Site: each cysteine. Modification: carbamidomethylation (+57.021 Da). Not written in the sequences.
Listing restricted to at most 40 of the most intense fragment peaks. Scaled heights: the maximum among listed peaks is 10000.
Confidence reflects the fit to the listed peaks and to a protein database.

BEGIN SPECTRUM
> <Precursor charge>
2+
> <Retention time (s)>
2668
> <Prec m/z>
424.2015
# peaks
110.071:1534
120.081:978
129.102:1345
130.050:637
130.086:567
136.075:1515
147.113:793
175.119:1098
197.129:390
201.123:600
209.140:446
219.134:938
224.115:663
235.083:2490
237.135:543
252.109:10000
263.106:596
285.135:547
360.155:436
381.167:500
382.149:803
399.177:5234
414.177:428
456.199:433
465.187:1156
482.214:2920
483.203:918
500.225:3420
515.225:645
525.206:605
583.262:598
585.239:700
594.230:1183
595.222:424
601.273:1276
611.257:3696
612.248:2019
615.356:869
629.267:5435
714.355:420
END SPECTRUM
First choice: NHFTELS
ID confidence: good
Calculated mass: 846.3872 Da
Share of listed intensity explained: 71%
Bond coverage: 4 of 6
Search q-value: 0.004
Measured neutral mass: 846.388 Da
Cleavage: one end was not made by the enzyme
Order taken from the database: N1-H2, L6-S7
Ion assignments: 110.071 Imm-H; 120.081 Imm-F; 201.123 y2-H2O; 219.134 y2; 224.115 a2; 235.083 b2-NH3; 252.109 b2; 285.135 int HF; 381.167 b3-H2O; 382.149 b3-NH3; 399.177 b3; 482.214 b4-H2O; 483.203 b4-NH3; 500.225 b4; 515.225 int HFTE; 601.273 a5; 611.257 b5-H2O; 629.267 b5

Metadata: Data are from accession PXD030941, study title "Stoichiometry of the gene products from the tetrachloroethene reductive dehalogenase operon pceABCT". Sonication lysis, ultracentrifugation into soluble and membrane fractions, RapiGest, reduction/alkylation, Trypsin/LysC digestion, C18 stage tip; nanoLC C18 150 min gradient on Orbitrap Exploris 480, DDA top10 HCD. Proteolytic enzyme: trypsin. Source instrument: Orbitrap Exploris 480.